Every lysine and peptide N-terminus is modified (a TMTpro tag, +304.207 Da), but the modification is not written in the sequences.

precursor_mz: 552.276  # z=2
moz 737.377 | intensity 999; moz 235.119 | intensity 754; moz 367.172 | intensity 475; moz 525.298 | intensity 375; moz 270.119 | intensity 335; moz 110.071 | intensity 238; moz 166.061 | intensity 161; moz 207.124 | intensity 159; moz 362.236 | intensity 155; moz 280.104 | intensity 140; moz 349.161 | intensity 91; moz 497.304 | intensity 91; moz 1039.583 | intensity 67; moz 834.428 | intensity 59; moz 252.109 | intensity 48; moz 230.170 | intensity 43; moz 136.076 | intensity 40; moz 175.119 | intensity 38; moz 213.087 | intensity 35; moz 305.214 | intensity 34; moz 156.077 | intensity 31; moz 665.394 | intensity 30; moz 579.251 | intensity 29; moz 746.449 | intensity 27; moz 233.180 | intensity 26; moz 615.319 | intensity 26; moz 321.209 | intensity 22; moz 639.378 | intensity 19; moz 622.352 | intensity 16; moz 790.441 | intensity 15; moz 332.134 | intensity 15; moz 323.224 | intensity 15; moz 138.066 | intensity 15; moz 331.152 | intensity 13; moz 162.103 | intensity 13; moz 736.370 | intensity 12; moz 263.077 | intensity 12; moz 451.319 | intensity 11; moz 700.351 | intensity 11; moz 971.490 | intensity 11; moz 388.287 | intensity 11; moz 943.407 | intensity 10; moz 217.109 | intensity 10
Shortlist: {"GYPDPHN": "99%"}
Modified residues: only the fixed ones; Monoisotopic mass: 1102.5368 Da; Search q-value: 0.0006; Protein: Nidogen-1 (Nid1, P10493); Organism: Mus musculus; Observed mass: 1102.537 Da
Marked peaks:
moz 737.377 | intensity 999 | assignment b4; moz 235.119 | intensity 754 | assignment internal PH; moz 367.172 | intensity 475 | assignment y3; moz 525.298 | intensity 375 | assignment b2; moz 270.119 | intensity 335 | assignment y2; moz 110.071 | intensity 238 | assignment immonium H; moz 166.061 | intensity 161 | assignment ?; moz 207.124 | intensity 159 | assignment internal PH-CO; moz 362.236 | intensity 155 | assignment b1; moz 280.104 | intensity 140 | assignment ?; moz 349.161 | intensity 91 | assignment y3-H2O; moz 497.304 | intensity 91 | assignment a2; moz 1039.583 | intensity 67 | assignment ?; moz 834.428 | intensity 59 | assignment b5; moz 252.109 | intensity 48 | assignment y2-H2O; moz 230.170 | intensity 43 | assignment ?; moz 136.076 | intensity 40 | assignment immonium Y; moz 175.119 | intensity 38 | assignment ?; moz 213.087 | intensity 35 | assignment internal PD; moz 305.214 | intensity 34 | assignment cleaved tag; moz 156.077 | intensity 31 | assignment ?; moz 665.394 | intensity 30 | assignment ?; moz 579.251 | intensity 29 | assignment y5; moz 746.449 | intensity 27 | assignment ?; moz 233.180 | intensity 26 | assignment ?; moz 615.319 | intensity 26 | assignment ?; moz 321.209 | intensity 22 | assignment ?; moz 639.378 | intensity 19 | assignment ?; moz 622.352 | intensity 16 | assignment b3; moz 790.441 | intensity 15 | assignment ?; moz 332.134 | intensity 15 | assignment ?; moz 323.224 | intensity 15 | assignment ?; moz 138.066 | intensity 15 | assignment ?; moz 331.152 | intensity 13 | assignment ?; moz 162.103 | intensity 13 | assignment ?; moz 736.370 | intensity 12 | assignment ?; moz 263.077 | intensity 12 | assignment ?; moz 451.319 | intensity 11 | assignment ?; moz 700.351 | intensity 11 | assignment ?; moz 971.490 | intensity 11 | assignment b6; moz 388.287 | intensity 11 | assignment ?; moz 943.407 | intensity 10 | assignment ?; moz 217.109 | intensity 10 | assignment ?

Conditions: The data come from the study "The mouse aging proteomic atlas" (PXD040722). organism=Mus musculus. Conditions of this sample: strain: C57BL/6J; genotype: wild type; mixed in run: ages 6, 15, 24 and 30 months. enzyme=trypsin. The spectra were recorded on Orbitrap Fusion Lumos.